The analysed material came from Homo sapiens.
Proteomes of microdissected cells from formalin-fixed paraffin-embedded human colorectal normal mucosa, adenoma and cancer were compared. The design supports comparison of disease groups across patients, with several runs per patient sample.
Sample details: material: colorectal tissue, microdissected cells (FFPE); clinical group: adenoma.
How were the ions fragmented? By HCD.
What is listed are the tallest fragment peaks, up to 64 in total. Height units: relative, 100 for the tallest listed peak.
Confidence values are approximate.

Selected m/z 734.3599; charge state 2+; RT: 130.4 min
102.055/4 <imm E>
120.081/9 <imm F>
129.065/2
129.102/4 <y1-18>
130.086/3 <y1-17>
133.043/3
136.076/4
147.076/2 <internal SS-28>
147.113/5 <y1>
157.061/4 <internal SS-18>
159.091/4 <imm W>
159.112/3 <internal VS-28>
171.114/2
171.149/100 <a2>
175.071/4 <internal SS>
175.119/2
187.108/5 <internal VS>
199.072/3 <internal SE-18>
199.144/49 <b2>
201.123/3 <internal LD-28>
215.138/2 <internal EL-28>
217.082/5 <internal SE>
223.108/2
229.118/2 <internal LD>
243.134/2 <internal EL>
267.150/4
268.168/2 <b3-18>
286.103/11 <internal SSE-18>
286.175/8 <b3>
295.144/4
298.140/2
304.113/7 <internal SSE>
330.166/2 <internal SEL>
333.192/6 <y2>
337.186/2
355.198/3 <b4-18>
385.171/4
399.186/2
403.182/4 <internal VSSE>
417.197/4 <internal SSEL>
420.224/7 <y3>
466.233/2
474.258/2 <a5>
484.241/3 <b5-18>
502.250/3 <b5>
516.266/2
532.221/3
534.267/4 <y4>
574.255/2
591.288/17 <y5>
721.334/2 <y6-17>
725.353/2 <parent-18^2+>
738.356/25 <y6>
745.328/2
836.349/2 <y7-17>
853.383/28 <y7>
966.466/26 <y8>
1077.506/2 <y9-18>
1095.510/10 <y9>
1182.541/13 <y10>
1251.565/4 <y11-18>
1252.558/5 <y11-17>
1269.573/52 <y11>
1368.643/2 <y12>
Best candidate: VVSSELDFGNSWK
Confidence in the match: 0.99
PTMs: none
Elemental formula: C66H98N16O22
Backbone bonds with an ion: 12 of 12
Measured neutral mass: 1466.705 Da
Order not shown by the fragments: none